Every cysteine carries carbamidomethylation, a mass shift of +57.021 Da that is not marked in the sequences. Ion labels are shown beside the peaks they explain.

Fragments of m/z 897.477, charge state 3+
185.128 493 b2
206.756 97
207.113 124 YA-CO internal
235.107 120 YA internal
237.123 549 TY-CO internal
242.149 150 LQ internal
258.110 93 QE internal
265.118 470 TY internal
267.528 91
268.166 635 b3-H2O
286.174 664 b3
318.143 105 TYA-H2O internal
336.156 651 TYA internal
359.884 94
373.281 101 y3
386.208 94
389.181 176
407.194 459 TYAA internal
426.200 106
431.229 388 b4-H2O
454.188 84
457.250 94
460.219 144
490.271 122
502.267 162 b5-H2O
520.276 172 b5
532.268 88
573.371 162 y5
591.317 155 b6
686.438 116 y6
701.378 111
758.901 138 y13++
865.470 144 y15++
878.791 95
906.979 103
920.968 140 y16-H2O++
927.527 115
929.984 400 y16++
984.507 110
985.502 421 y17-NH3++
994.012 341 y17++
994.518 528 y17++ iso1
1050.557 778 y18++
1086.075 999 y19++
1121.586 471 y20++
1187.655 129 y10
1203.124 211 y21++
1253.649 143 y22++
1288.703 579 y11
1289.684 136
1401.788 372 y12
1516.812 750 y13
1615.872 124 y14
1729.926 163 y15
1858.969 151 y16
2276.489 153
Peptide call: AITYAALQENVDLTDEEKLAELLK (0.99)
Modifications: none | Elemental formula: C119H196N28O42 | Monoisotopic mass: 2689.4062 Da | Share of listed intensity explained: 86% | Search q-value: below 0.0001 | Species: Bacillus subtilis | Order taken from the database: A1-I2, D15-K18, A20-E21, L22-K24

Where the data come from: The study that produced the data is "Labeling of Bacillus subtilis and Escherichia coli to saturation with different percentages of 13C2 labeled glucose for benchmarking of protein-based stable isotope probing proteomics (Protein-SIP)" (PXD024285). Organisms in this study: Escherichia coli and Bacillus subtilis subsp. subtilis 6051-HGW. Sample conditions: strain: ATCC 6051; material: cells; medium: Bacillus minimal medium with glucose; treatment: glucose-2-13C labeling; dose: 0% 13C2 glucose (natural abundance). The proteins were cleaved with trypsin. The mass spectrometer used was Q Exactive Plus, with HCD as the fragmentation method.